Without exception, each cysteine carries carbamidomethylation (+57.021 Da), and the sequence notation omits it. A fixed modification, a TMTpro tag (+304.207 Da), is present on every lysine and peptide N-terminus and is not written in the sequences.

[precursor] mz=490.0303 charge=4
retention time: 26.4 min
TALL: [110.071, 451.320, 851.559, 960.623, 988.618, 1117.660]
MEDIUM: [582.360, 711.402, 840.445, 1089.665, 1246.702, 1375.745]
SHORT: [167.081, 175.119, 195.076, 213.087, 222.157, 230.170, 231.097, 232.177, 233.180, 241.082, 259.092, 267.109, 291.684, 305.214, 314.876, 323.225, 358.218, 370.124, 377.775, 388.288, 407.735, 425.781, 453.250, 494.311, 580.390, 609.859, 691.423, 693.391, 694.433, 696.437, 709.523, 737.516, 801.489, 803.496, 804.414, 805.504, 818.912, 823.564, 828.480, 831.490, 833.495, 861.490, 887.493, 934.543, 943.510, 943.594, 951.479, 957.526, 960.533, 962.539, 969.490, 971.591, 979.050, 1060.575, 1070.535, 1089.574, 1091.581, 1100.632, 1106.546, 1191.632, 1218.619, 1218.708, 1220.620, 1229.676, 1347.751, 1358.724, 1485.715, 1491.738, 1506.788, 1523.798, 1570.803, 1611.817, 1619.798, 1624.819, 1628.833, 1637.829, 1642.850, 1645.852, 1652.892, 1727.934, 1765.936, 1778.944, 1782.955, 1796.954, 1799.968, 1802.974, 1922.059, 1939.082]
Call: KNHEEEMK (very high)
Modified residues: only the fixed ones; Elemental formula: C66[13C]21H144N16[15N]6O25S; Intensity explained: 71%; Bonds covered: 7 of 7; Measured neutral mass: 1956.092 Da
Identified fragments: 110.07: immonium H, 231.10: internal-EE-CO, 241.08: internal-EE-H2O, 259.09: internal-EE, 267.11: internal-HE, 291.68: y2²⁺, 305.21: tag ion, 451.32: y1, 582.36: y2, 693.39: y3-H2O, 709.52: a1, 711.40: y3, 737.52: b1, 823.56: a2, 840.45: y4, 851.56: b2, 951.48: y5-H2O, 960.62: a3, 969.49: y5, 971.59: b3-NH3, 979.05: precursor²⁺, 988.62: b3, 1089.67: a4, 1100.63: b4-NH3, 1106.55: y6, 1117.66: b4, 1218.71: a5, 1229.68: b5-NH3, 1246.70: b5, 1347.75: a6, 1358.72: b6-NH3, 1375.75: b6, 1506.79: b7

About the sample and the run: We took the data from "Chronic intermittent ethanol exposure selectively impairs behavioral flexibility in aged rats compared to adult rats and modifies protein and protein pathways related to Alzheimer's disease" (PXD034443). Sample from Rattus norvegicus. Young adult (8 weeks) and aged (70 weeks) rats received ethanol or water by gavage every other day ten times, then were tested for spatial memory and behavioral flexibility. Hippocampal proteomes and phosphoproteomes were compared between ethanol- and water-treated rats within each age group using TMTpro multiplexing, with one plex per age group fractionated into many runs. Experimental condition: material: hippocampus; time: aged (70 weeks old at start); tmt mix: ethanol gavage and water gavage rats; fraction: 2. Proteolysis was carried out with trypsin. MS instrument: Q Exactive HF.